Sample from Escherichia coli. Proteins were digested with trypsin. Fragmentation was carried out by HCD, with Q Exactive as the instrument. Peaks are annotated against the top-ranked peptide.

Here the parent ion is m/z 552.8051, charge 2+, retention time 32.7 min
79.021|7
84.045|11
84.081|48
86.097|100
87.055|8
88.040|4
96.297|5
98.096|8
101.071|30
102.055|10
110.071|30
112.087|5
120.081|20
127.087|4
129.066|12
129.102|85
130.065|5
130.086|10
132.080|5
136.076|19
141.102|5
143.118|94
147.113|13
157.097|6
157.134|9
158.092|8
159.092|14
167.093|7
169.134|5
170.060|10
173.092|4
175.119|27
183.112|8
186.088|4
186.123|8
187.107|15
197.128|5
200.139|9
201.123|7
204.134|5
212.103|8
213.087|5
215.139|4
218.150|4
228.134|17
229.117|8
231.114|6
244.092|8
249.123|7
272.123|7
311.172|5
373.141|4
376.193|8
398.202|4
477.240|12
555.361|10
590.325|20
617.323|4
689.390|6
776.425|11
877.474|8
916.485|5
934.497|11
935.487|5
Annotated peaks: y1 175.12, y4 376.19, y5 477.24, y6 590.33, y7 689.39, y8 776.43, y9 877.47, y10 934.50, b2 228.13, y1-NH3 158.09, y10-H2O 916.49, b3-H2O 311.17, b4-H2O 398.20, a1 143.12, a2 200.14, Imm-L/I 86.10, Imm-R-NH3 112.09
Top candidate: [Carbamidomethyl]-LGTSVLTGGSR (leaning, 80%)
Observed mass: 1103.596 Da